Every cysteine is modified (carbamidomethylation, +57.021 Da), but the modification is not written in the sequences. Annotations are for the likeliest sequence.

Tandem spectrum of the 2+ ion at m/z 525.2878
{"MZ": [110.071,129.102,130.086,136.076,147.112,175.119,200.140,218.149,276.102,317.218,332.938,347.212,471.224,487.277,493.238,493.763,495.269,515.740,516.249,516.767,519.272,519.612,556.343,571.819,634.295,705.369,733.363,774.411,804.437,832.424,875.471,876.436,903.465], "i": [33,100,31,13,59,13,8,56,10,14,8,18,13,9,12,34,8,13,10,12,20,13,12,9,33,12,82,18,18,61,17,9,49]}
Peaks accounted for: 147.112 = y1+ +K, 218.149 = y2+ +A, 317.218 = y3+ +V, 471.224 = b4+, 634.295 = b5+ +Y, 733.363 = b6+ +V, 832.424 = b7+ +V, 903.465 = b8+ +A, 129.102 = y1-H2O+, 130.086 = y1-NH3+, 200.140 = y2-H2O+, 705.369 = a6+, 804.437 = a7+, 875.471 = a8+, 136.076 = immonium Y
Proposed sequence: NRAEYVVAK, probability 0.99
Modified residues: none | Molecular formula: C46H76N14O14 | Theoretical neutral mass: 1048.5665 Da | Explained intensity: 68% | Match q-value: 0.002 | Measured neutral mass: 1048.561 Da | Residues the ladder does not order: N1-E4

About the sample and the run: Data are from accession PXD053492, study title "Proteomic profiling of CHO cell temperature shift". Species: Cricetulus griseus. Sample details: strain: CHO-K1 (monoclonal antibody producing); material: cells; medium: SFM-II; treatment: 37 °C (no shift). The protease here was trypsin. MS2 spectra: HCD, acquired on Orbitrap Eclipse.